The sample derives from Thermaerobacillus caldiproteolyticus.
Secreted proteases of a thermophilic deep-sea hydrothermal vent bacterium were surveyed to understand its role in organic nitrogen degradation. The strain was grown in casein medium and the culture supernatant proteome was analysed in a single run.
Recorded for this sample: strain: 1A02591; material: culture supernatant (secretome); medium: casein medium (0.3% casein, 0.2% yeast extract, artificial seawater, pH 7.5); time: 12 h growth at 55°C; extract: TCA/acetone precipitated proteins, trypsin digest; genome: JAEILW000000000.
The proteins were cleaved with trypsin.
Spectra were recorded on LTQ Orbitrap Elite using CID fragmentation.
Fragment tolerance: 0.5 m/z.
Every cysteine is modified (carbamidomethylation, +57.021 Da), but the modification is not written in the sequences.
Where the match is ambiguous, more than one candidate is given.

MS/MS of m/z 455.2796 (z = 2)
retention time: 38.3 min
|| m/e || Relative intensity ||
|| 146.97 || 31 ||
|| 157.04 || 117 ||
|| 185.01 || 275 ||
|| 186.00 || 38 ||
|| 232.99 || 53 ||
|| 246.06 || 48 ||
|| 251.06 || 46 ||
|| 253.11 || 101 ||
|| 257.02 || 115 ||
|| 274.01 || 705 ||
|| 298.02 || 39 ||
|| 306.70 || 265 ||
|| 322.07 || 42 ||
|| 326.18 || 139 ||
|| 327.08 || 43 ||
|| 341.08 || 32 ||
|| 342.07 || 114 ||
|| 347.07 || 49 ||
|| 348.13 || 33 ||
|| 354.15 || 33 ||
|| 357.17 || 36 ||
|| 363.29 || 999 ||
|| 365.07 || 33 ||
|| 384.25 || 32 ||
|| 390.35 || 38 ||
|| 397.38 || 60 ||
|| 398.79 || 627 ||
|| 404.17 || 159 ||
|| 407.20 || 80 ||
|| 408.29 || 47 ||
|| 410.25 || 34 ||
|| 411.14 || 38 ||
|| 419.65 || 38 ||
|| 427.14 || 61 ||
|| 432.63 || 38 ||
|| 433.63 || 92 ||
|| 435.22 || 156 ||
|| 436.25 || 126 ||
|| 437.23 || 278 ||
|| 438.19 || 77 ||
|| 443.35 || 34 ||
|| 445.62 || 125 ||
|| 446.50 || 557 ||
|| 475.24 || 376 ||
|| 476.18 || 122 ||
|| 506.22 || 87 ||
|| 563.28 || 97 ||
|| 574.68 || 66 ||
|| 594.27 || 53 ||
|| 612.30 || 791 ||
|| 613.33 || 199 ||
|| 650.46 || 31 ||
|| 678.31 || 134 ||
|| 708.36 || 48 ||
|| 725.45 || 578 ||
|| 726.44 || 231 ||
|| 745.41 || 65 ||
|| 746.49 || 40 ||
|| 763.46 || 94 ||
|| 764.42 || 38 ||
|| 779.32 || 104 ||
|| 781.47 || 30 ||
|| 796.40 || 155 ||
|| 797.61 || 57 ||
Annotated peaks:
y1 +K: 146.97
y3 +SL: 347.07
y4 +G: 404.17
y5 +A: 475.24
y6 +H: 612.30
y6++: 306.70
y7 +I: 725.45
y7++: 363.29
y8 +A: 796.40
y8++: 398.79
b2 +IA: 185.01
b4 +IH: 435.22
b5 +A: 506.22
b6 +G: 563.28
b7 +S: 650.46
b8 +L: 763.46
y6-H2O: 594.27
y7-NH3: 708.36
b8-H2O: 745.41
a2: 157.04
a4: 407.20
parent-H2O++: 446.50
y5 M+1: 476.18
y6 M+1: 613.33
y7 M+1: 726.44
b8-H2O M+1: 746.49
b8 M+1: 764.42
Candidate: IAIHAGSLK (prob. 99%)
Molecular formula: C41H72N12O11
Share of listed intensity explained: 67%
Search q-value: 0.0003
Organism: Thermaerobacillus caldiproteolyticus
Neutral mass: 908.545 Da
Order taken from the database: none